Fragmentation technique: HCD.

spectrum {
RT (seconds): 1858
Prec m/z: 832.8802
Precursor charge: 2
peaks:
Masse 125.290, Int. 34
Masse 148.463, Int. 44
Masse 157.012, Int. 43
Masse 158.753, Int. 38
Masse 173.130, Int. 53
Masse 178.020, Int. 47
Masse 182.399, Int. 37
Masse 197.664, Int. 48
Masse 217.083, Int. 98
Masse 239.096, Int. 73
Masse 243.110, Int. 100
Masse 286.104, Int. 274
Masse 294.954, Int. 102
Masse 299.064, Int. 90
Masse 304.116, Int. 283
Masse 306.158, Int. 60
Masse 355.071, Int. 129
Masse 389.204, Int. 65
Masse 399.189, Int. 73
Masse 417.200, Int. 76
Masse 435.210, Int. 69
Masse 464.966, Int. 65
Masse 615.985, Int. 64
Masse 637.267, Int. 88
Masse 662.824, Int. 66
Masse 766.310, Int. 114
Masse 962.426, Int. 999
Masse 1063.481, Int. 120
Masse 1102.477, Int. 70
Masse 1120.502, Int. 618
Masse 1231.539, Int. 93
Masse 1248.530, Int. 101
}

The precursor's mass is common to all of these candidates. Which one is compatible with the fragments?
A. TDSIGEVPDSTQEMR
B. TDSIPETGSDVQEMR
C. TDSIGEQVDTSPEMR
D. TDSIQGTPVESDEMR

D - TDSIQGTPVESDEMR.

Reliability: very strong, 99%
Marked peaks: y8+ at 962.426; y10+ at 1120.502; b3+ at 304.116; b3-H2O+ at 286.104; y9+ at 1063.481; y6+ at 766.310; b2+ at 217.083; y11-NH3+ at 1231.539; y5+ at 637.267; b4+ at 417.200; b4-H2O+ at 399.189; y10-H2O+ at 1102.477; y3+ at 435.210; a4+ at 389.204; y2+ at 306.158